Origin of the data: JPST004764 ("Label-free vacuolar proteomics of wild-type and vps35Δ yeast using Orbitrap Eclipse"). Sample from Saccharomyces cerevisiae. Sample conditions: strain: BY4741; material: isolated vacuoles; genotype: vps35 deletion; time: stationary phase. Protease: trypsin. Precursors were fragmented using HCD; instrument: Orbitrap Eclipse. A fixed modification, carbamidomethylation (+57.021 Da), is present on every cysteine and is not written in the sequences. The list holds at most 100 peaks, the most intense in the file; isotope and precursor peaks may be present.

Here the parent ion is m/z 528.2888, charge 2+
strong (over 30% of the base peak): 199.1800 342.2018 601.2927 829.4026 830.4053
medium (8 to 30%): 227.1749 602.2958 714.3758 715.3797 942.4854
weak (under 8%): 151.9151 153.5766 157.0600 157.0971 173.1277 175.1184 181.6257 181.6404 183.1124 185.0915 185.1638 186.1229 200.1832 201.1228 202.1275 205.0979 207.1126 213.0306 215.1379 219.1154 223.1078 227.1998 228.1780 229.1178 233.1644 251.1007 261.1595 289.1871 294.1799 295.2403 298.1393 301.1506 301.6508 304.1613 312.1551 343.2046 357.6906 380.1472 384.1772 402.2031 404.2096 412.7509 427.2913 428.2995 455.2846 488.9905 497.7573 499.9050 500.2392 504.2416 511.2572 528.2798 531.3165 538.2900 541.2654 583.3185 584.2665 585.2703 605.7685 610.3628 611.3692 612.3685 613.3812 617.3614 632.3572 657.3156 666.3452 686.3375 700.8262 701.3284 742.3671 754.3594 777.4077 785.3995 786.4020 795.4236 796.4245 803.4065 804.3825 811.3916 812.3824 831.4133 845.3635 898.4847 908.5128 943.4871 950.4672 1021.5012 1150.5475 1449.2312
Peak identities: 175.1184 (y1); 199.1800 (a2); 200.1832 (a2 iso1); 201.1228 (internal ID-CO); 202.1275 (internal ID-CO iso1); 227.1749 (b2); 228.1780 (b2 iso1); 229.1178 (internal ID); 298.1393 (internal PAE); 301.1506 (y5++); 301.6508 (y5++ iso1); 304.1613 (y2); 342.2018 (b3); 343.2046 (b3 iso1); 357.6906 (y6++); 427.2913 (a4); 455.2846 (b4); 504.2416 (y4); 584.2665 (y5-NH3); 585.2703 (y5-NH3 iso1); 601.2927 (y5); 602.2958 (y5 iso1); 714.3758 (y6); 715.3797 (y6 iso1); 811.3916 (y7-H2O); 812.3824 (y7-NH3); 829.4026 (y7); 830.4053 (y7 iso1); 831.4133 (y7 iso2); 942.4854 (y8); 943.4871 (y8 iso1)
Sequences that fit:
#1 LIDLPAEER (prob. 0.99)
Theoretical neutral mass: 1054.5659 Da
Mass error: -2.7 ppm
Explained intensity: 82%
Bond coverage: 7 of 8
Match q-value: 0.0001
Protein: 1,3-beta-glucan synthase component GSC2 (GSC2, P40989)
Location: 433-441
Neutral mass: 1054.563 Da
Order taken from the database: A6-E7
Probable co-eluting peptide: FLYTPTSVK (2+, m/z 528.29): 261.1595 (b2); 531.3165 (y5); 632.3572 (y6); 795.4236 (y7); 908.5128 (y8)